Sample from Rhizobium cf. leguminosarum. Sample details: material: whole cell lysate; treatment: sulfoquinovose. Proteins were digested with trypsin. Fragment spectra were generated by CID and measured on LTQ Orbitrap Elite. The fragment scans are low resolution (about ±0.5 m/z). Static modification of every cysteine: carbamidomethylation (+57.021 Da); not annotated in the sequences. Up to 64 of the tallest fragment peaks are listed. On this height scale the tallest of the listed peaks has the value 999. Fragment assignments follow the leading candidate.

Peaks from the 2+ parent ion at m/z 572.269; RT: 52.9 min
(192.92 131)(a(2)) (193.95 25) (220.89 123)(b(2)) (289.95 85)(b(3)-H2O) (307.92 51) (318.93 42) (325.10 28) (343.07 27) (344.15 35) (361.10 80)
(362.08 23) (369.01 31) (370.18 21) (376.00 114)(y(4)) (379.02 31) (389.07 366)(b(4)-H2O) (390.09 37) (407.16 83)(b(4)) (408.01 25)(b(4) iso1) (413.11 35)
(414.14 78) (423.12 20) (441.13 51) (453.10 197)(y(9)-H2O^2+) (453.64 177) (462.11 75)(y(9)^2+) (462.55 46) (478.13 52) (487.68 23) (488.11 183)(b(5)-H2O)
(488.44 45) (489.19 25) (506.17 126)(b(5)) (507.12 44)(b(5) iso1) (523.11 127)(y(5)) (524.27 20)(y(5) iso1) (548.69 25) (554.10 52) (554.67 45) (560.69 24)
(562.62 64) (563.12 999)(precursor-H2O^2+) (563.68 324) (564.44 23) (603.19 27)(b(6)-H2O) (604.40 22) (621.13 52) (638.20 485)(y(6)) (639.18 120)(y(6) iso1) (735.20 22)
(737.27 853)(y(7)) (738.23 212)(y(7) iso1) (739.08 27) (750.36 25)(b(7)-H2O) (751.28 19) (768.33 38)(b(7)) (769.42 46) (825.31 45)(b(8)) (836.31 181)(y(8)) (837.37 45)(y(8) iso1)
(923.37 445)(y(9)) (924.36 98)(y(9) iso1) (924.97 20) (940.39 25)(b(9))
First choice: GYSVVDFGN(+0.98)GK (0.99)
Mods: deamidation on N9; Elemental formula: C51H74N12O18; Calculated monoisotopic mass: 1142.5244 Da; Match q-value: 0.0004; Order not shown by the fragments: G1-Y2, G10-K11